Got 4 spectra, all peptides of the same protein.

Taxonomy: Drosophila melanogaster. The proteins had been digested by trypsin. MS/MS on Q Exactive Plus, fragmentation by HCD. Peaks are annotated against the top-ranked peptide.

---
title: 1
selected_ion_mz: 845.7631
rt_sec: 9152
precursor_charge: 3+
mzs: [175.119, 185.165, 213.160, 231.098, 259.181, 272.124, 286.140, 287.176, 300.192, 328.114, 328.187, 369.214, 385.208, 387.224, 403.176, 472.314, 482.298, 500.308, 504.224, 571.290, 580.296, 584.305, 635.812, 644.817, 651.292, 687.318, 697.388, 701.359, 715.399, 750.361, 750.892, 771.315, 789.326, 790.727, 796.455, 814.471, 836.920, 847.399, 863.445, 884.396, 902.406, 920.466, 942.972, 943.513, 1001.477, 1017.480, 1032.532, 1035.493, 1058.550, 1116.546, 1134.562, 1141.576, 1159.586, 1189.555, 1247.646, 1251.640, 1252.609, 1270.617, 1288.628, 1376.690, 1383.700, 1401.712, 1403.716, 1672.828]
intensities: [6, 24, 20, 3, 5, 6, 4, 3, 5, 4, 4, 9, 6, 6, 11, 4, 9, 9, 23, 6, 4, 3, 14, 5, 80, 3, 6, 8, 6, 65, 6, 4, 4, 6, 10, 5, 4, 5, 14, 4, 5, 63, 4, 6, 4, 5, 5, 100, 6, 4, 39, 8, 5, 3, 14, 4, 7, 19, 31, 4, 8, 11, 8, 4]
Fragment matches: 175.119 is y1 +R; 403.176 is y2 +C[Nethylmaleimide]; 504.224 is y3 +T; 651.292 is y4 +F; 750.361 is y5 +V; 863.445 is y6 +L; 920.466 is y7 +G; 1035.493 is y8 +D; 1134.562 is y9 +V; 1247.646 is y10 +L; 1376.690 is y11 +E; 213.160 is b2 +VI; 300.192 is b3 +S; 387.224 is b4 +S; 500.308 is b5 +L; 715.399 is b8 +GGT; 814.471 is b9 +V; 943.513 is b10 +E; 1159.586 is b12 +DT; 1288.628 is b13 +E; 1401.712 is b14 +L; 1672.828 is b17 +VDG; 1017.480 is y8-H2O; 1116.546 is y9-H2O; 369.214 is b4-H2O; 482.298 is b5-H2O; 697.388 is b8-H2O; 796.455 is b9-H2O; 1141.576 is b12-H2O; 1270.617 is b13-H2O; 1383.700 is b14-H2O; 185.165 is a2; 472.314 is a5; 231.098 is internal-TE; 272.124 is internal-VDG; 286.140 is internal-DGL; 328.187 is internal-LVD; 385.208 is internal-LVDG
Rank 1: VISSLGGTVEDTELVDGLVFTC[Nethylmaleimide]R (99%)

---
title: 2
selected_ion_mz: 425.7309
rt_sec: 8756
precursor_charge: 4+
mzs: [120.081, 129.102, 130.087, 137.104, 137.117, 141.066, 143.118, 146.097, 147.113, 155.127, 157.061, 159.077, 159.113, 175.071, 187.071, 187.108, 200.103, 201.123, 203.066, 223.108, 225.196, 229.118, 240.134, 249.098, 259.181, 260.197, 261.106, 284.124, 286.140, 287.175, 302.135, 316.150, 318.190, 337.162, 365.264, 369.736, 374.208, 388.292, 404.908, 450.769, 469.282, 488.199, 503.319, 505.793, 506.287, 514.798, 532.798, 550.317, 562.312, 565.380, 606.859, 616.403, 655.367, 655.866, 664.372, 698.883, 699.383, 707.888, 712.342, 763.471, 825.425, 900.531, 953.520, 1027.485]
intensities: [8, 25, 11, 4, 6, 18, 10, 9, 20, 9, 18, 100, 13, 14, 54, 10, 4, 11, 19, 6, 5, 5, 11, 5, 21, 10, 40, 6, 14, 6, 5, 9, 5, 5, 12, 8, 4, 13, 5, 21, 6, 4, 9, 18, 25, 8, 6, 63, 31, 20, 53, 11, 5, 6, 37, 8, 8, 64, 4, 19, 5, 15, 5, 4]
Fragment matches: 147.113 is y1 +K; 260.197 is y2 +I; 388.292 is y3 +K; 503.319 is y4 +D; 616.403 is y5 +L; 763.471 is y6 +F; 900.531 is y7 +H; 450.769 is y7(2+); 514.798 is y8(2+) +Q; 550.317 is y9(2+) +A; 606.859 is y10(2+) +L; 404.908 is y10(3+); 664.372 is y11(2+) +D; 707.888 is y12(2+) +S; 187.071 is b2 +DA; 286.140 is b3 +V; 488.199 is b5 +SD; 129.102 is y1-H2O; 130.087 is y1-NH3; 505.793 is y8-H2O(2+); 506.287 is y8-NH3(2+); 655.367 is y11-H2O(2+); 698.883 is y12-H2O(2+); 712.342 is b13-NH3(2+); 159.077 is a2; 159.113 is internal-VS-CO; 175.071 is internal-SD-CO; 187.108 is internal-VS; 200.103 is internal-AQ; 201.123 is internal-DL-CO; 203.066 is internal-SD; 229.118 is internal-DL; 284.124 is internal-VSD-H2O; 302.135 is internal-VSD; 316.150 is internal-SDL; 337.162 is internal-AQH; 120.081 is imm(F); 655.866 is y11-H2O(2+)+i; 699.383 is y12-H2O(2+)+i
Rank 1: DAVSDLAQHFLDKIK (99%)

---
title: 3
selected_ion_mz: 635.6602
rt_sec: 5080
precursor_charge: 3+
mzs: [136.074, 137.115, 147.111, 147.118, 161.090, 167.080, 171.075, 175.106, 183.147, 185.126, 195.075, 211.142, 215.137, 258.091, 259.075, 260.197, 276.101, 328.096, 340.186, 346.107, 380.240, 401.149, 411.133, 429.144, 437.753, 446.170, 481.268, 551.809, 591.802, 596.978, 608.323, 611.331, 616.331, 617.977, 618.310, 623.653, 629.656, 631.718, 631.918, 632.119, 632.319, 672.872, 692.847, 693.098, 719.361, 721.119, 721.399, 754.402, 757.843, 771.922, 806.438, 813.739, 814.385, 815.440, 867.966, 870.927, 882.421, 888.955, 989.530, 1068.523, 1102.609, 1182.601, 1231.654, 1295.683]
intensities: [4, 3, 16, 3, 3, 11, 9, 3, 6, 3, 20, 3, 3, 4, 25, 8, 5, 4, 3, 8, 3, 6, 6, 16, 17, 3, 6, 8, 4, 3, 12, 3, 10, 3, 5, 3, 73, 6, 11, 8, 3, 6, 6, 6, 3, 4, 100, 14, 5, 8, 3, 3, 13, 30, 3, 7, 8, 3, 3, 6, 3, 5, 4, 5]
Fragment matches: 147.111 is y1 +K; 260.197 is y2 +I; 380.240 is y6(2+); 437.753 is y7(2+) +D; 989.530 is y8 +D; 1102.609 is y9 +L; 551.809 is y9(2+); 1231.654 is y10 +E; 616.331 is y10(2+); 672.872 is y11(2+) +I; 721.399 is y12(2+) +P; 771.922 is y13(2+) +T; 815.440 is y14(2+) +S; 888.955 is y15(2+) +M[Oxidation]; 276.101 is b2 +QM[Oxidation]; 806.438 is y14-H2O(2+); 258.091 is b2-H2O; 259.075 is b2-NH3; 346.107 is b3-NH3; 446.170 is b4-H2O; 757.843 is b13-H2O(2+); 814.385 is b14-H2O(2+); 870.927 is b15-H2O(2+); 629.656 is precursor-H2O(3+); 183.147 is internal-PI-CO; 211.142 is internal-PI; 215.137 is internal-TL; 340.186 is internal-PIE
Rank 1: QM[Oxidation]STPIELDDRETLIK (99%)

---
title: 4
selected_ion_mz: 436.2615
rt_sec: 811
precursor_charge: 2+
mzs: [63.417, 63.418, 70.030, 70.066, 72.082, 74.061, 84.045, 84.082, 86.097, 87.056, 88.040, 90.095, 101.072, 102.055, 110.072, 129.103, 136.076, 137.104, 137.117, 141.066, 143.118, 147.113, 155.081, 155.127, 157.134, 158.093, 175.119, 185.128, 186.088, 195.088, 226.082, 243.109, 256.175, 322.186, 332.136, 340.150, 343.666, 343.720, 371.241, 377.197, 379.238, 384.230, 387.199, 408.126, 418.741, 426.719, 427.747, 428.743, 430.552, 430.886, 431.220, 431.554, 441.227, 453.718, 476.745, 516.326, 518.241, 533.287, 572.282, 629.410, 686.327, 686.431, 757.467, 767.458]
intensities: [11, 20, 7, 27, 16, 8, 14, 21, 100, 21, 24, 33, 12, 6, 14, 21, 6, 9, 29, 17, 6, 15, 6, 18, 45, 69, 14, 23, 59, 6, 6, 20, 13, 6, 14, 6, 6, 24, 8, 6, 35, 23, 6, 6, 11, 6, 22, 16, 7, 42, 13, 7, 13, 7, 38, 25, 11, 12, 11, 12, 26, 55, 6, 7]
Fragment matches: 147.113 is y1 +K; 516.326 is y4 +NVR; 629.410 is y5 +I; 686.431 is y6 +G; 343.720 is y6(2+); 757.467 is y7 +A; 379.238 is y7(2+); 186.088 is b2 +NA; 243.109 is b3 +G; 129.103 is y1-H2O; 226.082 is b3-NH3; 87.056 is a1; 158.093 is a2; 427.747 is precursor-NH3(2+); 256.175 is internal-VR; 72.082 is imm(V); 84.082 is imm(K-NH3); 86.097 is imm(L/I)
Rank 1: NAGINVRK (99%)

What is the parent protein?
T-complex protein 1 subunit delta (CCT4, Q9VK69).

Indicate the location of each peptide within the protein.
QMSTPIELDDRETLIK (143-158), VISSLGGTVEDTELVDGLVFTCR (203-225), DAVSDLAQHFLDKIK (301-315), NAGINVRK (483-490).

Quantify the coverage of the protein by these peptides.
62/533 residues (12%).